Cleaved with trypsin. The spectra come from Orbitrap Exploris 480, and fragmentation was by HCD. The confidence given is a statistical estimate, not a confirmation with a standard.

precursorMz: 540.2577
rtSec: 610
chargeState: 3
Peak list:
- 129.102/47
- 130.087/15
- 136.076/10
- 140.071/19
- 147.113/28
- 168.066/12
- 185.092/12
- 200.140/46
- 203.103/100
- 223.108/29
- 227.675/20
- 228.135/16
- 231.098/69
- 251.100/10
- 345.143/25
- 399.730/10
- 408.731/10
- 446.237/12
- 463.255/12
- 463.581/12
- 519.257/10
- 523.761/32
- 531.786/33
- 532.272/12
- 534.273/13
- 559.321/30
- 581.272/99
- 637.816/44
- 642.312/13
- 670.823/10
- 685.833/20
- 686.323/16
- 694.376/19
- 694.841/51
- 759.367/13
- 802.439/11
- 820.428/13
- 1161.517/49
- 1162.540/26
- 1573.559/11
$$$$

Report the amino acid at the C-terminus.
Lysine, i.e. K.

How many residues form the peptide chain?
The peptide has 14 residues.

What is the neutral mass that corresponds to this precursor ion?
Computed: 1617.751 Da. Method: (m/z − 1.00728) × 3.

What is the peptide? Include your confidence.
TENLN[+0.9840]DDEKLNNAK (confidence 99%)

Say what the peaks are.
a2	203.103
y10^2+	581.272
b2	231.098
y12^2+	694.841
y1-H2O	129.102
y2-H2O	200.140
y11^2+	637.816
y9^2+	523.761
y5	559.321
y1	147.113
b3	345.143
y12-H2O^2+	685.833
y12-NH3^2+	686.323
internal-NL	228.135
y1-NH3	130.087
y13^2+	759.367
y4	446.237
y7^2+	408.731
y7-H2O^2+	399.730